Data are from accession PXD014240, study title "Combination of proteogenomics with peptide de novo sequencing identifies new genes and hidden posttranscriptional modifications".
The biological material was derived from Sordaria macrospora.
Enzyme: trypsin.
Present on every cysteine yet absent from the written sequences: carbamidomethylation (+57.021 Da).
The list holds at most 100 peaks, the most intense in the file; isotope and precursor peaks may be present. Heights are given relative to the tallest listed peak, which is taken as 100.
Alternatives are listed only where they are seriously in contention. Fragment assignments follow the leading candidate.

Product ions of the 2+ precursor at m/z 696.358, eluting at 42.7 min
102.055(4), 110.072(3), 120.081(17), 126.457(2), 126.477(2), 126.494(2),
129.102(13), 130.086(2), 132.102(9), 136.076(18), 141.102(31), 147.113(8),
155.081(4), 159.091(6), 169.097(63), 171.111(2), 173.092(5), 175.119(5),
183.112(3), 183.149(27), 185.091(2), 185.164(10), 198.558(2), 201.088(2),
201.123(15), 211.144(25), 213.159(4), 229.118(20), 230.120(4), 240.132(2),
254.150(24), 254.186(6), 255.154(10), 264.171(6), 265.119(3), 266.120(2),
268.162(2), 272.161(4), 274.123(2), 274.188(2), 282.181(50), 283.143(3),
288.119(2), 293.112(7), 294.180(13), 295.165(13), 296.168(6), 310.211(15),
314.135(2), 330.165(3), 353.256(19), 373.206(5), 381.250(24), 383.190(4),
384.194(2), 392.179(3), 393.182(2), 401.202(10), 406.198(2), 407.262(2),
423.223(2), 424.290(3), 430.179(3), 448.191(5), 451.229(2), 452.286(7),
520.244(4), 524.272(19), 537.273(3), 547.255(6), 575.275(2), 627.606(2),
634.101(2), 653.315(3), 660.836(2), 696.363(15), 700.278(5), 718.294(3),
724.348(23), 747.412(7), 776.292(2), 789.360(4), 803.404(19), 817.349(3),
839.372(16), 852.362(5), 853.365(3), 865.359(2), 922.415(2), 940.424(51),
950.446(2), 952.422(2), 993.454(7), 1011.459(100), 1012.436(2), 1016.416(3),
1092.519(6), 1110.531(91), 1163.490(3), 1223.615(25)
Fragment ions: 147.11 y1 +K, 294.18 y2 +F, 423.22 y3 +E, 524.27 y4 +T, 653.32 y5 +E, 724.35 y6 +A, 839.37 y7 +D, 940.42 y8 +T, 1011.46 y9 +A, 1110.53 y10 +V, 1223.62 y11 +I, 660.84 y12 2+ +P, 169.10 b2 +AP, 282.18 b3 +I, 381.25 b4 +V, 452.29 b5 +A, 129.10 y1-H2O, 130.09 y1-NH3, 406.20 y3-NH3, 922.42 y8-H2O, 993.45 y9-H2O, 1092.52 y10-H2O, 547.26 y10-NH3 2+, 264.17 b3-H2O, 141.10 a2, 254.19 a3, 353.26 a4, 424.29 a5, 155.08 AT-H2O internal, 171.11 VA internal, 173.09 AT internal, 183.15 PI-CO internal, 185.16 IV-CO internal, 201.09 AE internal, 211.14 PI internal, 213.16 IV internal, 254.15 VAT-H2O internal, 272.16 VAT internal, 288.12 ATD internal, 310.21 PIV internal, 102.06 E immonium, 120.08 F immonium, 255.15 VAT-H2O internal isotope
Proposed peptide: APIVATDAETEFK, firm, 99%
Chemical formula: C62H98N14O22
Cleavages seen: 12 of 12
Protein match: Uncharacterized protein (SMACR_06292, A0A8S8ZWH9)